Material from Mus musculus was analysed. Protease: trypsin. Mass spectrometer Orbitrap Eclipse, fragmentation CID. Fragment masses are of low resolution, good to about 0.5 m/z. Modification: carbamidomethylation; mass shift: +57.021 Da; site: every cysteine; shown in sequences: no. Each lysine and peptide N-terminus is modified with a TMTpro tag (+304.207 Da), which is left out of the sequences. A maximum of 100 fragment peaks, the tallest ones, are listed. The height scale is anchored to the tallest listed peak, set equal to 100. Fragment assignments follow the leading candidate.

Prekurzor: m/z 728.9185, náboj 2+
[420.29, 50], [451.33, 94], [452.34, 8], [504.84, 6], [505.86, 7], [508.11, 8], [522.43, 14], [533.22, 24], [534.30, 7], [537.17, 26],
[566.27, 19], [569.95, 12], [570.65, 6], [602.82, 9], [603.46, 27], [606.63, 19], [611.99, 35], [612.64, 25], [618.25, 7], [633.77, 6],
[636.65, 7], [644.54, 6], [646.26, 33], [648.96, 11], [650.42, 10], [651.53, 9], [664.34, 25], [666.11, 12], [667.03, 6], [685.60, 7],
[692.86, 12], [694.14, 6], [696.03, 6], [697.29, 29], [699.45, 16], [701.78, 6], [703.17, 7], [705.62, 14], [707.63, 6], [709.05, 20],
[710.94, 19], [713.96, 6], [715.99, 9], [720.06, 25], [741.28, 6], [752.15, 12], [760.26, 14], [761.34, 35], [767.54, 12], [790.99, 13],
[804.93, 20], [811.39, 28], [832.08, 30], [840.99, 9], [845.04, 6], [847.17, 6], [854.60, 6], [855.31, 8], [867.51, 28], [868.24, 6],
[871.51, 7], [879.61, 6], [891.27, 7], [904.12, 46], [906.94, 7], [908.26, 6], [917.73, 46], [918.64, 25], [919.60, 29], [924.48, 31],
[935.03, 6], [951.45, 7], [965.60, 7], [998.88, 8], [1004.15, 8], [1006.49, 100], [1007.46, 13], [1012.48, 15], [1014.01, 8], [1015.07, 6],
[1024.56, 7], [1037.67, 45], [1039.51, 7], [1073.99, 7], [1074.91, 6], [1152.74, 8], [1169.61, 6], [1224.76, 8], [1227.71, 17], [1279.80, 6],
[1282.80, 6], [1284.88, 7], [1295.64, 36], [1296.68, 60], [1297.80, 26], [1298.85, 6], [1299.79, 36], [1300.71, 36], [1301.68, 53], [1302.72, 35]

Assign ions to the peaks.
b1 = 420.29; y1 = 451.33; y1 iso1 = 452.34; b2 = 533.22; b2 iso1 = 534.30; y2 = 566.27; a3 = 618.25; b3 = 646.26; y3 = 697.29; p-H2O 2+ = 720.06; b4 = 760.26; y4 = 811.39; y5 = 924.48; b6 = 1006.49; b6 iso1 = 1007.46; y6 = 1037.67

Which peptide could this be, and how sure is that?
DILNMDK, probability 0.99

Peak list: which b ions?
b1, b2, b3, b4 and b6.

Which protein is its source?
Carbamoyl-phosphate synthase [ammonia], mitochondrial (Cps1, Q8C196), residues 883 to 889.